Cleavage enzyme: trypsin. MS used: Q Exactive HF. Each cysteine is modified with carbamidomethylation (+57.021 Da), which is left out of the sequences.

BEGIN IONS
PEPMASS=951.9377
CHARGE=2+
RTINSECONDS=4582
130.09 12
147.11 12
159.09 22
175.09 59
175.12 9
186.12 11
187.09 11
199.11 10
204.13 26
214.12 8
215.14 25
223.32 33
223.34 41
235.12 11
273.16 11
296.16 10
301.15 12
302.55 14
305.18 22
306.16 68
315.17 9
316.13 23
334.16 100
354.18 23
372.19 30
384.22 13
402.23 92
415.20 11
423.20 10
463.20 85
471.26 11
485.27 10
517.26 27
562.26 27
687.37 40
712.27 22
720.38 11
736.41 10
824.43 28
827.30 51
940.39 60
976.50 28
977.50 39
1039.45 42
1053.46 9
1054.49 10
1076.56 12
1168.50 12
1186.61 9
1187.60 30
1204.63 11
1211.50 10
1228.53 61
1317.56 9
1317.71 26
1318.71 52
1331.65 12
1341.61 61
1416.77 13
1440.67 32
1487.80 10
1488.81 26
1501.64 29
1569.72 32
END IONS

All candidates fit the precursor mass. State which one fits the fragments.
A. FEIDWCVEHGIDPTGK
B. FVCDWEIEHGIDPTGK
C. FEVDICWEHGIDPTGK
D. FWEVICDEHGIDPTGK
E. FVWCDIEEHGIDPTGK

The answer is D.

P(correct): 99%
Assignments:
130.09 → y1-NH3
147.11 → y1
159.09 → immonium W
186.12 → y2-H2O
199.11 → internal PT
204.13 → y2
305.18 → y3
306.16 → a2
316.13 → internal WE
334.16 → b2
384.22 → y4-H2O
402.23 → y4
415.20 → internal WEV
423.20 → internal HGID
463.20 → b3
517.26 → y5
562.26 → b4
687.37 → y7
824.43 → y8
1211.50 → y11-NH3
1228.53 → y11
1341.61 → y12
1440.67 → y13
1501.64 → b12
1569.72 → y14
Likely co-fragmented peptide: LSGGVAVIQVGAQTETELK (2+, m/z 950.52): b4 315.17, b6 485.27, y6 720.38, y9 976.50